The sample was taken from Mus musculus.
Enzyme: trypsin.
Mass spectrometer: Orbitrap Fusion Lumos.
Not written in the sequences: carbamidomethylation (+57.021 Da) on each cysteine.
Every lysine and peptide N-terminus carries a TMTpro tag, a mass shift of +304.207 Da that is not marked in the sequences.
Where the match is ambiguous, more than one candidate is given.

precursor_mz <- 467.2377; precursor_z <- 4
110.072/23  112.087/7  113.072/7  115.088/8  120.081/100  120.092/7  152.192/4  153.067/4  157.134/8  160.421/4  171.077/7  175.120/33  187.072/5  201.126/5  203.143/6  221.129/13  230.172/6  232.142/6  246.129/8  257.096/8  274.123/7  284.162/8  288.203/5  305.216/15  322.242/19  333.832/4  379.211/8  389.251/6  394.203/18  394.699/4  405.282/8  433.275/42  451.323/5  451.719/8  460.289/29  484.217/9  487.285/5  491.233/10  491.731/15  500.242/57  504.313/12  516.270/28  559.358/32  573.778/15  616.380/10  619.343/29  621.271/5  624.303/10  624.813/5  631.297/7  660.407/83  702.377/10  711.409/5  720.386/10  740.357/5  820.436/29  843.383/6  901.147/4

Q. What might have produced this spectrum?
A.
* QADTFPDRDHFGR (very high)

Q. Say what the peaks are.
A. 110.072 -> imm(H), 112.087 -> imm(R-NH3), 120.081 -> imm(F), 175.120 -> y1, 187.072 -> int AD, 232.142 -> y2, 305.216 -> intact tag, 333.832 -> y8+++, 379.211 -> y3, 394.203 -> y6++, 405.282 -> a1, 433.275 -> b1, 451.719 -> y7++, 484.217 -> int PDRD, 487.285 -> b2-NH3, 491.233 -> y8-H2O++, 491.731 -> y8-NH3++, 500.242 -> y8++, 504.313 -> b2, 516.270 -> y4, 573.778 -> y9++, 619.343 -> b3, 624.303 -> y10++, 631.297 -> y5, 702.377 -> b4-H2O, 720.386 -> b4

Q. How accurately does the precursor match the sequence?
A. By calculation the m/z is 467.2358, which means an error of +4.1 ppm.

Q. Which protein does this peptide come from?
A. Methylcrotonoyl-CoA carboxylase beta chain, mitochondrial (Mccc2, Q3ULD5), residues 181 to 193.

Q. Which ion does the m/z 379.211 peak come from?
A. Ion y3 is the peak at m/z 379.211: the last 3 residues (FGR), charge 1+.